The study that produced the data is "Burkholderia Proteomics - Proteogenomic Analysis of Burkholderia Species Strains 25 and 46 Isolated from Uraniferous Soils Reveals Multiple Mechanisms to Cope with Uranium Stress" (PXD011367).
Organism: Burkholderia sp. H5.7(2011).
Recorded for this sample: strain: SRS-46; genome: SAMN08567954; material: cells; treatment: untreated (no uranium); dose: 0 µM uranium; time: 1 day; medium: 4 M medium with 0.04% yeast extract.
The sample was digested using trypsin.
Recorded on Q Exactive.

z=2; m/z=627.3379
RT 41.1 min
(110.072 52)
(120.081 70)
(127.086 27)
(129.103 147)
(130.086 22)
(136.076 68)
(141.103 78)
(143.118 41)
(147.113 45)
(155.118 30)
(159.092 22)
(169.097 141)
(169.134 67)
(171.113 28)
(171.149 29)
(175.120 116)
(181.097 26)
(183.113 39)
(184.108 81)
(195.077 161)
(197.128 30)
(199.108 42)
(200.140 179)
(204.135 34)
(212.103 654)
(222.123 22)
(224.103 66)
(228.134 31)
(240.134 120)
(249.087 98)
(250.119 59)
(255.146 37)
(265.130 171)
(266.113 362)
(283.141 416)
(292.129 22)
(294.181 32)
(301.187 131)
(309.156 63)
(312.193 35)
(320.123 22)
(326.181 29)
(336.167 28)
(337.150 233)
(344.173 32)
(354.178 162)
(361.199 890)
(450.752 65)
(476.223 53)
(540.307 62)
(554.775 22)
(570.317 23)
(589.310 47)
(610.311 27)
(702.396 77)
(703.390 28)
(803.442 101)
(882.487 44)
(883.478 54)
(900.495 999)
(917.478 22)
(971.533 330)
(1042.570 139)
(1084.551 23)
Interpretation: NPAAPTLIDWR 99%
Mods: none | Monoisotopic mass: 1252.6564 Da | Precursor error: +3.8 ppm | Share of listed intensity explained: 79% | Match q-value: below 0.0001 | Residues whose order the peaks leave open: none
Annotated peaks:
- 141.103: internal PA-CO
- 159.092: immonium W
- 169.097: internal PA
- 171.113: internal PT-CO
- 175.120: y1
- 181.097: internal PT-H2O
- 184.108: a2
- 195.077: b2-NH3
- 199.108: internal PT
- 212.103: b2
- 240.134: internal PAA
- 255.146: a3
- 265.130: b3-H2O
- 266.113: b3-NH3
- 283.141: b3
- 294.181: internal PTL-H2O
- 312.193: internal PTL
- 326.181: a4
- 336.167: b4-H2O
- 337.150: b4-NH3
- 344.173: y2-NH3
- 354.178: b4
- 361.199: y2
- 450.752: y7²⁺
- 476.223: y3
- 540.307: internal PTLID
- 570.317: y10²⁺
- 589.310: y4
- 702.396: y5
- 803.442: y6
- 882.487: y7-H2O
- 900.495: y7
- 971.533: y8
- 1042.570: y9